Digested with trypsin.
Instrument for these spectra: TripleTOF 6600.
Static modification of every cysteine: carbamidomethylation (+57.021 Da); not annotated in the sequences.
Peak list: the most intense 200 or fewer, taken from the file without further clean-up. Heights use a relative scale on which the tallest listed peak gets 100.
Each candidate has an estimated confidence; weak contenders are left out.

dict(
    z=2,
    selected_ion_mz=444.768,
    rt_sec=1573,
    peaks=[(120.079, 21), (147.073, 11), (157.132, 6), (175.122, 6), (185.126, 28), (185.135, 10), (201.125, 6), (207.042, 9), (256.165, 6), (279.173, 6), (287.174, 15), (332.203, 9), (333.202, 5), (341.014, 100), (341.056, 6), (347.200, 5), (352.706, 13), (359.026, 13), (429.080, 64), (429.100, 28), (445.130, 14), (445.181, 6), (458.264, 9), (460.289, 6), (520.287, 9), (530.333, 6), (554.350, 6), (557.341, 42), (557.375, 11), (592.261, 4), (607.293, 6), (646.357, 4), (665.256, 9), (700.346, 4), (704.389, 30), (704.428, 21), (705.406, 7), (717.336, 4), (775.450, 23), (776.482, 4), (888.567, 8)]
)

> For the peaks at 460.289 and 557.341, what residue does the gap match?
The observed gap, 97.052, agrees with the residue mass of proline (P), 97.053.

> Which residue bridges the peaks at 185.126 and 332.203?
For a gap of 147.077, the match is phenylalanine (F), with residue mass 147.068.

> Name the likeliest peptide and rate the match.
1. IAFPSVVR	95%

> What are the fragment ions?
y5 557.341
b2 185.126
y7 775.450
immonium F 120.079
y6++ 352.706
b3 332.203
y1 175.122
a2 157.132
y5++ 279.173
y4 460.289

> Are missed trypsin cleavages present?
Zero.

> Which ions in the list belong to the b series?
b2 and b3.